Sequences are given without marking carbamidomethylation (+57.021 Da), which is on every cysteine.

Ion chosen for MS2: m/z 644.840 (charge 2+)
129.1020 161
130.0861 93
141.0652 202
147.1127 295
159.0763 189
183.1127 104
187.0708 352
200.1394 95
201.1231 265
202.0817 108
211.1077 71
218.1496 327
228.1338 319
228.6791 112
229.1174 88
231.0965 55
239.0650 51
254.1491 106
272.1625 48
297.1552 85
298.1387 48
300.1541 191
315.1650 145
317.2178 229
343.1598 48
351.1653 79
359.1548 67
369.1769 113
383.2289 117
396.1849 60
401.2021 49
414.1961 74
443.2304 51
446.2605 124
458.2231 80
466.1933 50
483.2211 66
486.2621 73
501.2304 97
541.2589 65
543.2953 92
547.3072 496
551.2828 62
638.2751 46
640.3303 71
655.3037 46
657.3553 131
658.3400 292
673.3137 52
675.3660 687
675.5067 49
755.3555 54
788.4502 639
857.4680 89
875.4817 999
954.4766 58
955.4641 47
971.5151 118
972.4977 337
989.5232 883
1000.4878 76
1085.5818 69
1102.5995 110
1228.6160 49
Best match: ADLNSLQTEVAK (confidence 99%)
Mods: none; Backbone bonds with an ion: 10 of 11; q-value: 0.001; Observed mass: 1287.665 Da; Residues whose order the peaks leave open: A1-D2
Ion assignments:
  147.11 y1
  218.15 y2
  317.22 y3
  446.26 y4
  547.31 y5
  675.37 y6
  788.45 y7
  875.48 y8
  989.52 y9
  1102.60 y10
  187.07 b2
  300.15 b3
  414.20 b4
  501.23 b5
  129.10 y1-H2O
  130.09 y1-NH3
  200.14 y2-H2O
  201.12 y2-NH3
  657.36 y6-H2O
  658.34 y6-NH3
  857.47 y8-H2O
  971.52 y9-H2O
  972.50 y9-NH3
  486.26 y9-H2O^2
  1085.58 y10-NH3
  543.30 y10-NH3^2
  396.18 b4-H2O
  483.22 b5-H2O
  159.08 a2
  272.16 a3
  202.08 internal NS
  228.13 internal LN
  229.12 internal DL
  231.10 internal TE
  297.16 internal LNS-H2O
  315.17 internal LNS
  343.16 internal DLN
  359.15 internal QTE
  401.20 internal TEVA
  458.22 internal QTEV

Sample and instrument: Enzyme used for proteolysis: trypsin. The spectra come from Q Exactive HF, and fragmentation was by HCD.